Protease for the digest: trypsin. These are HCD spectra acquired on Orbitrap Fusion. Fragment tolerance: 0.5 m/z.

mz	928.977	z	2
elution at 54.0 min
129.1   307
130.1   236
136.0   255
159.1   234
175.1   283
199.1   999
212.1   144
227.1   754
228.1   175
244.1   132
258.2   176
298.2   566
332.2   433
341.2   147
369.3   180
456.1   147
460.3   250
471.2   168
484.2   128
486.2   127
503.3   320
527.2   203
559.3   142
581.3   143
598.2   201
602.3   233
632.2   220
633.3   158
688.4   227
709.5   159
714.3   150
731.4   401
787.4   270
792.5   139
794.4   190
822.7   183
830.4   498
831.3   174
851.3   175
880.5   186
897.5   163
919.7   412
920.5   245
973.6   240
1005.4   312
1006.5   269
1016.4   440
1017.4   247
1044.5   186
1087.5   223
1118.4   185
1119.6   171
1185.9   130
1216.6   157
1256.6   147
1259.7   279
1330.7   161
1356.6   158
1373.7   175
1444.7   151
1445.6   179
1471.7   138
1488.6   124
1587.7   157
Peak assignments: 332.2: y3 +GQK; 503.3: y4 +K[Carbamyl]; 602.3: y5 +V; 731.4: y6 +E; 830.4: y7 +V; 1016.4: y8 +W; 1087.5: y9 +A; 1259.7: y11 +GD; 1373.7: y12 +N; 1488.6: y13 +D; 227.1: b2 +II; 298.2: b3 +A; 369.3: b4 +A; 484.2: b5 +D; 598.2: b6 +N; 129.1: y1-H2O; 258.2: y2-NH3; 486.2: y4-NH3; 714.3: y6-NH3; 1356.6: y12-NH3; 581.3: b6-NH3; 199.1: a2; 341.2: a4; 919.7: p-H2O++; 159.1: Imm-W; 831.3: y7 isotope; 1017.4: y8 isotope
Best match: IIAADNGDAWVEVK[Carbamyl]GQK
Est. probability: 0.90
PTMs: carbamylation on K14; Molecular formula: C81H129N23O27; Monoisotopic mass: 1855.9428 Da; Matched intensity: 54%; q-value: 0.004; Observed mass: 1855.939 Da; Order taken from the database: G7-D8, G15-K17